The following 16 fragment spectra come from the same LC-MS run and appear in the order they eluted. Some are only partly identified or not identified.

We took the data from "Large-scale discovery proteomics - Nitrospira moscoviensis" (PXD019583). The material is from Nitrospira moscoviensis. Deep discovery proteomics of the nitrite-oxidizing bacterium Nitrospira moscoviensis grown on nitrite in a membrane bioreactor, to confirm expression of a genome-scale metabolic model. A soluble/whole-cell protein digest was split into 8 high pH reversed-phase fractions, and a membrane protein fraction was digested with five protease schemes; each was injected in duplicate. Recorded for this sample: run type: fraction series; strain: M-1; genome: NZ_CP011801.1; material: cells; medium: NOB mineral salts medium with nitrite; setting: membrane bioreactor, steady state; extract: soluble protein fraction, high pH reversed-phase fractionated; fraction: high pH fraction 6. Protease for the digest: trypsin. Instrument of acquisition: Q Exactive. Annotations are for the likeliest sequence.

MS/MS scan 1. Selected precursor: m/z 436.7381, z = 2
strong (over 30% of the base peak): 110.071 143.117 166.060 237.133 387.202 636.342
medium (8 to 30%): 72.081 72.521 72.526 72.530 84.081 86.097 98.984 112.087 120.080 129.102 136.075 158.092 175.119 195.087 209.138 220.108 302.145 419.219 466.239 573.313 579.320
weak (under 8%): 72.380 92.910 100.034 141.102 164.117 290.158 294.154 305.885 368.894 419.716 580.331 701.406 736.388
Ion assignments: 110.07: imm(H); 636.34: y6; 387.20: y7++; 237.13: b2; 209.14: a2; 86.10: imm(L/I); 175.12: y1; 466.24: y4; 195.09: internal HG; 158.09: y1-NH3; 72.08: imm(V); 302.15: y3-NH3; 120.08: imm(F); 579.32: y5; 112.09: imm(R-NH3); 294.15: b3
Likeliest peptide: VHGLFSGR
Confidence: 99%
Formula: C39H61N13O10 | Calculated mass: 871.4664 Da

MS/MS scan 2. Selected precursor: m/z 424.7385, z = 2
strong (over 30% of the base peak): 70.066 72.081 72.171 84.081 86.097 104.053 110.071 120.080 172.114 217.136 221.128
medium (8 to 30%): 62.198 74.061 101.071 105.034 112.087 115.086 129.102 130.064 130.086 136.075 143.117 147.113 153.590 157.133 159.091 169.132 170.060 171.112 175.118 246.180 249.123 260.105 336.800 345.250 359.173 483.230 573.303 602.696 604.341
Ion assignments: 86.10: imm(L/I); 217.14: a2; 104.05: imm(M); 72.08: imm(V); 84.08: imm(K-NH3); 129.10: y1-H2O; 359.17: internal MQV; 604.34: y5; 130.09: y1-NH3; 147.11: y1; 101.07: imm(Q); 246.18: y2; 345.25: y3
Likeliest peptide: MIMQVVK
Confidence: 95%
Formula: C37H69N9O9S2 | Calculated mass: 847.4660 Da

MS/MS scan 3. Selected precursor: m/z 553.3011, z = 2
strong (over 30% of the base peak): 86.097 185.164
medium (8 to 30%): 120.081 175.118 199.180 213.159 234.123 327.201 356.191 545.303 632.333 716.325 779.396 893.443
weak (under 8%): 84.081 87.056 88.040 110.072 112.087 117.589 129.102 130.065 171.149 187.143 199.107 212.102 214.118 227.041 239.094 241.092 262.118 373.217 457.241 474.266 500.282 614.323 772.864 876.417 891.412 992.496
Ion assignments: 86.10: imm(L/I); 185.16: a2; 893.44: y8; 632.33: b6; 175.12: y1; 213.16: b2; 779.40: y7; 545.30: y5; 120.08: imm(F); 234.12: internal NF-CO; 356.19: y3-NH3; 327.20: b3; 373.22: y3; 214.12: internal VN; 992.50: y9; 262.12: internal NF; 474.27: b4; 876.42: y8-NH3; 87.06: imm(N); 112.09: imm(R-NH3); 457.24: b4-NH3; 614.32: b6-H2O; 199.11: internal TP
Likeliest peptide: IVNFSATPTR
Confidence: 99%
Formula: C49H80N14O15 | Calculated mass: 1104.5928 Da

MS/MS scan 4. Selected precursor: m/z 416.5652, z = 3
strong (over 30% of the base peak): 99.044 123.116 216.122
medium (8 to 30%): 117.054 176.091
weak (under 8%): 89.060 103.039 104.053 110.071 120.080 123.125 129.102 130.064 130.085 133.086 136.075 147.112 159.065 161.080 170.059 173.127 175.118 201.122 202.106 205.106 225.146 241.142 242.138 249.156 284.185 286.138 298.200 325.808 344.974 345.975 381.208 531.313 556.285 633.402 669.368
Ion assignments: 129.10: y1-H2O; 104.05: imm(M); 147.11: y1; 130.09: y1-NH3; 531.31: y5; 381.21: y7++
Likeliest peptide: IKGGMMVDIGVK
Confidence: 90%
Formula: C54H98N14O15S2 | Calculated mass: 1246.6778 Da

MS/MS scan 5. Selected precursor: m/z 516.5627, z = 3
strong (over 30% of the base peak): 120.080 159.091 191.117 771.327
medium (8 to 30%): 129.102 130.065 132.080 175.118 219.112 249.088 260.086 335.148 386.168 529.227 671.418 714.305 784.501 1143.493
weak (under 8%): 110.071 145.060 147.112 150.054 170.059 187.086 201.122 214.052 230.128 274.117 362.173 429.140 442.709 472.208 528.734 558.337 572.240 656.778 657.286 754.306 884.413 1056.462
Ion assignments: 120.08: imm(F); 159.09: imm(W); 191.12: a2; 771.33: y7; 260.09: internal SGD; 529.23: y4; 335.15: y2; 219.11: b2; 386.17: y7++; 175.12: y1; 714.31: y6; 1143.49: y11; 110.07: imm(H); 884.41: y8; 442.71: y8++; 472.21: y3; 528.73: y10++; 657.29: y5; 274.12: internal WS; 1056.46: y10; 145.06: internal SG; 754.31: y7-NH3; 656.78: y12-NH3++
Likeliest peptide: FAWSGDLGGQGHC[+57.0215]R
Confidence: 99%
Formula: C66H94N22O20S | Calculated mass: 1546.6735 Da

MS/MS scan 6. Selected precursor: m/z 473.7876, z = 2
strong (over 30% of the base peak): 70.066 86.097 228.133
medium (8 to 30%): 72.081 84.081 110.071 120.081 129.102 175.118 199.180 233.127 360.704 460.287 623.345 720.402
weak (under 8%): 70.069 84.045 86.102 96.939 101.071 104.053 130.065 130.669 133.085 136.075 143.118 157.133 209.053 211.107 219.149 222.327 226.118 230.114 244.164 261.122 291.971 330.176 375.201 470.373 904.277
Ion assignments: 86.10: imm(L/I); 70.07: imm(P); 720.40: y6; 199.18: a2; 175.12: y1; 460.29: y4; 623.35: y5; 360.70: y6++; 233.13: internal PY-CO; 136.08: imm(Y); 261.12: internal PY; 330.18: y3-NH3
Likeliest peptide: IIPYLATR
Confidence: 70%
Other candidates: ILPYLATR, 25%
These differ only by I and L, which have the same mass.

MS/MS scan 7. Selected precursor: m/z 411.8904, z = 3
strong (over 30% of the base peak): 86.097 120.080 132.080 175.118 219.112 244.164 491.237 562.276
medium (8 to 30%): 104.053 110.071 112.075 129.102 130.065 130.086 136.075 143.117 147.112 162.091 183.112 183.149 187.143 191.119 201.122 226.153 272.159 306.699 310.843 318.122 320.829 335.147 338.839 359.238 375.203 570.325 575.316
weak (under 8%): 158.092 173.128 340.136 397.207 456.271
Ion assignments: 86.10: imm(L/I); 244.16: a3; 562.28: y5; 491.24: y4; 175.12: y1; 272.16: b3; 318.12: y2-NH3; 335.15: y2; 158.09: y1-NH3
Likeliest peptide: TGIISTVAGVC[+57.0215]R
Confidence: 90%
Formula: C51H92N16O17S | Calculated mass: 1232.6547 Da

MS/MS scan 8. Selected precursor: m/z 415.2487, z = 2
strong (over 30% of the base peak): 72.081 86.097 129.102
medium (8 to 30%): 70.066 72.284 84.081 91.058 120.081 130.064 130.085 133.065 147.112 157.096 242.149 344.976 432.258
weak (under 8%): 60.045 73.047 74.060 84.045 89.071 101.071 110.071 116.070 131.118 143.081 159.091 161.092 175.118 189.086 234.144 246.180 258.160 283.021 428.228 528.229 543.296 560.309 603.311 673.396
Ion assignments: 129.10: a2; 86.10: imm(L/I); 72.08: imm(V); 242.15: internal LQ; 147.11: y1; 157.10: b2; 84.08: imm(K-NH3); 432.26: y3; 130.09: y1-NH3; 673.40: y5; 84.05: imm(Q-NH3); 428.23: internal LQW; 246.18: y2; 101.07: imm(Q); 159.09: imm(W)
Likeliest peptide: GVLQWVK
Confidence: 99%
Formula: C40H64N10O9 | Calculated mass: 828.4858 Da

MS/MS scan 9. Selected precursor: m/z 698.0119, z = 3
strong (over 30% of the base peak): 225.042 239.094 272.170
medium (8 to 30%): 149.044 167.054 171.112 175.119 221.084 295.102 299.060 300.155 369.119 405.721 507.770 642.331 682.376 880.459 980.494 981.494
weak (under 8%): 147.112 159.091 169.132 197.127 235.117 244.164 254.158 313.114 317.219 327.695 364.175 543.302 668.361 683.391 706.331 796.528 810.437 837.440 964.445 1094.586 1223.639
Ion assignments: 272.17: y2; 175.12: y1; 507.77: b8++; 682.38: b5; 405.72: b6++; 810.44: b6
Likeliest peptide: LRQFHQFGVESFGTADPR
Confidence: 90%
Formula: C94H138N28O27 | Calculated mass: 2091.0286 Da

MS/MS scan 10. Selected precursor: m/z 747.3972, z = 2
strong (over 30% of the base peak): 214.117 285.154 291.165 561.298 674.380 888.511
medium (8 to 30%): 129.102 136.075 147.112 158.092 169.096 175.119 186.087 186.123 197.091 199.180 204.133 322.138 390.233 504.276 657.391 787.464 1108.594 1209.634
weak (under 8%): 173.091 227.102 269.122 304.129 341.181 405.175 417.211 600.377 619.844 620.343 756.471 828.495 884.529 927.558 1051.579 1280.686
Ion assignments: 214.12: b2; 561.30: y6; 674.38: y7; 291.17: y3; 285.15: b3; 888.51: y9; 1108.59: y11; 787.46: y8; 197.09: b2-NH3; 129.10: y1-H2O; 136.08: imm(Y); 204.13: y2; 390.23: y4; 1209.63: y12; 186.12: a2; 504.28: y5; 186.09: internal NA; 147.11: y1; 158.09: internal NA-CO; 322.14: internal TGY; 173.09: internal AT; 1051.58: y10; 304.13: internal TGY-H2O; 1280.69: y13
Likeliest peptide: VNATGYTILGNVSGK
Confidence: 99%
Formula: C65H108N18O22 | Calculated mass: 1492.7886 Da

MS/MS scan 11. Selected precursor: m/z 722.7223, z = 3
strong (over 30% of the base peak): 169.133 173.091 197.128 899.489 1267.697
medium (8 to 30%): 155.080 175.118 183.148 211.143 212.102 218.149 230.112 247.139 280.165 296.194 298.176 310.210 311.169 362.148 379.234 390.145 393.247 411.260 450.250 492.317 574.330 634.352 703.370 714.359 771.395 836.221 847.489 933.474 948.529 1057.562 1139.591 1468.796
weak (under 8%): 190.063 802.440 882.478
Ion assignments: 899.49: y8; 197.13: internal PV; 173.09: b2; 169.13: internal PV-CO; 411.26: internal PVLT; 634.35: y12++; 310.21: internal PVL; 1057.56: y10; 230.11: b3; 450.25: y8++; 280.17: internal TVP-H2O; 183.15: internal PL-CO; 390.15: b4; 703.37: y6; 211.14: internal PL; 574.33: y5; 362.15: a4; 298.18: internal TVP; 212.10: b3-H2O; 155.08: b2-H2O; 802.44: y7
Likeliest peptide: TAGC[+57.0215]PVLTVPLSAPVESRPSK
Confidence: 90%
Formula: C94H160N26O30S | Calculated mass: 2165.1514 Da

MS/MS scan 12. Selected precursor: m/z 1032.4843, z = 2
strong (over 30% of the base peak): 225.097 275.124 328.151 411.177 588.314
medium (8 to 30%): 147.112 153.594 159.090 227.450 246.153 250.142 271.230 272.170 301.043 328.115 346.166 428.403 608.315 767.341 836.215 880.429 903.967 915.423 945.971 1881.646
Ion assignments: 225.10: b2; 411.18: b3; 588.31: y5; 767.34: b7; 328.12: internal PDD; 880.43: b8; 915.42: y8; 159.09: imm(W); 147.11: y1
Likeliest peptide: SHWIAGDLPTAPDDPAWSK
Confidence: 90%
Formula: C94H134N24O29 | Calculated mass: 2062.9749 Da

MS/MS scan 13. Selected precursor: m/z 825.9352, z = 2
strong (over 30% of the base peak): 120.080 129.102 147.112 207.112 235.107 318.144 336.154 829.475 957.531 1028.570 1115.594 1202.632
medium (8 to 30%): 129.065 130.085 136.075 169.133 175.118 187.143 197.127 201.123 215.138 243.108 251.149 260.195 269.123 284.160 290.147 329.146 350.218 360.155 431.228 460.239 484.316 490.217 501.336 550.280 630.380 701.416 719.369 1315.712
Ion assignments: 318.14: b3-H2O; 957.53: y10; 207.11: a2; 235.11: b2; 1202.63: y13; 336.15: b3; 120.08: imm(F); 829.48: y8; 129.10: y1-H2O; 1028.57: y11; 1115.59: y12; 147.11: y1; 501.34: y4; 187.14: internal TL-CO; 431.23: b4-H2O; 215.14: internal TL; 329.15: internal AEQ; 201.12: internal LS; 701.42: y6; 129.07: internal AG; 630.38: y5; 130.09: y1-NH3; 197.13: internal TL-H2O; 260.20: y2; 1315.71: y14
Likeliest peptide: SFTLSSAGAGAAEQLLK
Confidence: 99%
Formula: C72H119N19O25 | Calculated mass: 1649.8625 Da

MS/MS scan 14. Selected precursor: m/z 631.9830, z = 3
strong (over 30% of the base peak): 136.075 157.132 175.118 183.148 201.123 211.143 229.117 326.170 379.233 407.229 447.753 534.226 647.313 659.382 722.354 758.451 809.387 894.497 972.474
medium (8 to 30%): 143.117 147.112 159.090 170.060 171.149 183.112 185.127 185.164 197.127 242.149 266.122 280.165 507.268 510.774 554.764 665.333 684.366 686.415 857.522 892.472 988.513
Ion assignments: 175.12: y1; 647.31: b5; 972.47: b8; 534.23: b4; 809.39: y8; 722.35: y7; 326.17: internal DLP; 665.33: y6; 507.27: y4
Likeliest peptide: DRFDLPLDLSGGTGFQR
Confidence: 99%
Formula: C83H128N24O27 | Calculated mass: 1892.9381 Da

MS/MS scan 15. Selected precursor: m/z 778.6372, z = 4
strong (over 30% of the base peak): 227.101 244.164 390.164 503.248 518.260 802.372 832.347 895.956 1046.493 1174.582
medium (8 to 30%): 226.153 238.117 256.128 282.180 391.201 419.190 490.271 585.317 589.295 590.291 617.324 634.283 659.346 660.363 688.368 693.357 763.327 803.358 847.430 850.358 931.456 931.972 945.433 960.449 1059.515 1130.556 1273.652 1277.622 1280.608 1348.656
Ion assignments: 1046.49: y9; 244.16: y2; 390.16: internal PEY; 895.96: y16++; 1174.58: y10; 503.25: internal PEYI; 802.37: y7; 518.26: internal PSAYV; 419.19: internal PSAY; 256.13: internal APS; 617.32: internal PSAYVV; 1273.65: y11; 590.29: y5; 238.12: internal APS-H2O; 763.33: internal PEYIME; 634.28: internal PEYIM; 847.43: y15++; 226.15: y2-H2O
Likeliest peptide: STPEYIMESIVAPSAYVVKPFPDNTMPK
Confidence: 90%
Formula: C142H219N31O43S2 | Calculated mass: 3110.5344 Da

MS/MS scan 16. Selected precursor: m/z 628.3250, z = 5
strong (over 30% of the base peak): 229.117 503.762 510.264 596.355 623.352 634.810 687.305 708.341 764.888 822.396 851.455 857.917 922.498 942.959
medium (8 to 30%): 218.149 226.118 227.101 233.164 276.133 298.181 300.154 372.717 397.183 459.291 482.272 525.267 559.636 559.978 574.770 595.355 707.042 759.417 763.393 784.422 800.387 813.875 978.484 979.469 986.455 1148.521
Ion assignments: 708.34: y12-H2O++; 623.35: b5; 510.26: b4; 851.46: b7; 229.12: internal LD; 596.36: y5; 922.50: b8; 595.36: a5; 218.15: y2; 397.18: b3; 459.29: y4; 784.42: b13++; 482.27: a4; 978.48: y16++; 300.15: internal LDA; 759.42: y6; 1148.52: y9; 574.77: y9++; 707.04: b18+++
Likeliest peptide: [-17.0265]-QRELILDAFLKQEHITAEEMYHQLAK
Confidence: 99%
Formula: C141H221N37O42S | Calculated mass: 3136.6016 Da